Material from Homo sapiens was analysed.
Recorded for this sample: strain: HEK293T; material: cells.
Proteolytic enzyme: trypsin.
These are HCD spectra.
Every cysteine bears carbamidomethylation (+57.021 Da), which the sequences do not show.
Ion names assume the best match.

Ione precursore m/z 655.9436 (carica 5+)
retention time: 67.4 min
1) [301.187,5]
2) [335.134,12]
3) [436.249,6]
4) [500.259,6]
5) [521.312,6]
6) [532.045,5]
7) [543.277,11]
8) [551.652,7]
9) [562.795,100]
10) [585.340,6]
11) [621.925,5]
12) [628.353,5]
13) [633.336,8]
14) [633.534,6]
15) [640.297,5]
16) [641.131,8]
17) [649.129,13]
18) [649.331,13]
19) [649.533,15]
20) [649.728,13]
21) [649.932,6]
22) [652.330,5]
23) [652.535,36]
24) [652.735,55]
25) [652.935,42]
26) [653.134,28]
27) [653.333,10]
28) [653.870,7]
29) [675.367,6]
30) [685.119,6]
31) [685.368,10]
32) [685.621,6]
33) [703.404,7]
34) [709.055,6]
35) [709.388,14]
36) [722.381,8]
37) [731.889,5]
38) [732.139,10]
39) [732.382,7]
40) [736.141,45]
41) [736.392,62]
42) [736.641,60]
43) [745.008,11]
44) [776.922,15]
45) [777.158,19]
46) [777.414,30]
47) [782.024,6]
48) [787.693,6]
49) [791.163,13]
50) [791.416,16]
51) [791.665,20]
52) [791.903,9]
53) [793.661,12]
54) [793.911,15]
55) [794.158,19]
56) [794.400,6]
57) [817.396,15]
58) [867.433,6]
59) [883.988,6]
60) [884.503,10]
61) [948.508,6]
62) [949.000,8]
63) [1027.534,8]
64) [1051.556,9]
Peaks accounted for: 335.134: b_3; 436.249: y_11+++; 500.259: y_4; 521.312: y_9++; 585.340: y_10++; 628.353: y_5; 652.330: precursor-H2O^5; 652.535: precursor-NH3^5; 652.735: precursor-NH3^5 isotope; 652.935: precursor-NH3^5 2nd isotope; 653.134: precursor-NH3^5 3rd isotope; 653.870: y_11++; 675.367: y_17+++; 703.404: y_12++; 709.055: y_18+++; 709.388: y_18+++ isotope; 883.988: y_15++; 948.508: y_16++
Sequences that fit:
  NGYGFINRNDTKEDVFVHQTAIKKNNPR (prob. 90%)
Modifications: none | Calculated monoisotopic mass: 3274.6596 Da | Precursor neutral mass: 3274.682 Da